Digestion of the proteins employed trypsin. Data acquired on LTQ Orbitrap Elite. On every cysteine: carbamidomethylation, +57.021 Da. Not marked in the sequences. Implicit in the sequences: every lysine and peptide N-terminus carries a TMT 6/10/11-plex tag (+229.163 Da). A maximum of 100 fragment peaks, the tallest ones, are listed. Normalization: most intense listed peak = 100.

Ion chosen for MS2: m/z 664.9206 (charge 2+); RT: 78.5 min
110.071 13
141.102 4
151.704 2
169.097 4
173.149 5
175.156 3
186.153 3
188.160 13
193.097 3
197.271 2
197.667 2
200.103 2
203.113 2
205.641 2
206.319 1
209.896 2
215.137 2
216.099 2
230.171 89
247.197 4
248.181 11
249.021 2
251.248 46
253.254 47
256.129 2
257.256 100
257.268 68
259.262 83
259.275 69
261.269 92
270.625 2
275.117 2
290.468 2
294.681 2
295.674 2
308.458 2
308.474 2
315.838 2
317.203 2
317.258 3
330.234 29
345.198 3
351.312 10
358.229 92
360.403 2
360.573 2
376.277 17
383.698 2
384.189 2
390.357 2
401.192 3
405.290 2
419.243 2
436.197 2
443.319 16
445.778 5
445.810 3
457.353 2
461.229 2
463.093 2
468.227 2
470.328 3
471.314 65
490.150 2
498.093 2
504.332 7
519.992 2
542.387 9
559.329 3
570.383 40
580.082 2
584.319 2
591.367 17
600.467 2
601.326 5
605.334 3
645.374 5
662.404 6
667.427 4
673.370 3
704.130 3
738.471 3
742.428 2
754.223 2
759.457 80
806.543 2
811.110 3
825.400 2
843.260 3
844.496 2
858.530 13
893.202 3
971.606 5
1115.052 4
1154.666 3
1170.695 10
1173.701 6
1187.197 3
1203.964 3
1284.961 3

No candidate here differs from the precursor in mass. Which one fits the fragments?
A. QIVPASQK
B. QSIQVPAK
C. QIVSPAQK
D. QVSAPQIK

QIVPASQK, candidate A. Count the b and y ions that match: 11 for A, 3 for B, 8 for C and 3 for D.

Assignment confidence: 0.99
Fragment assignments:
b1: 358.229
whole tag: 230.171
y5: 759.457
b2: 471.314
b3: 570.383
a1: 330.234
y3: 591.367
y1: 376.277
a2: 443.319
y6: 858.530
a3: 542.387
y2: 504.332
y4: 662.404
y7: 971.606
y4-NH3: 645.374
b5: 738.471
y5-NH3: 742.428
internal PAS: 256.129
internal PASQ: 384.189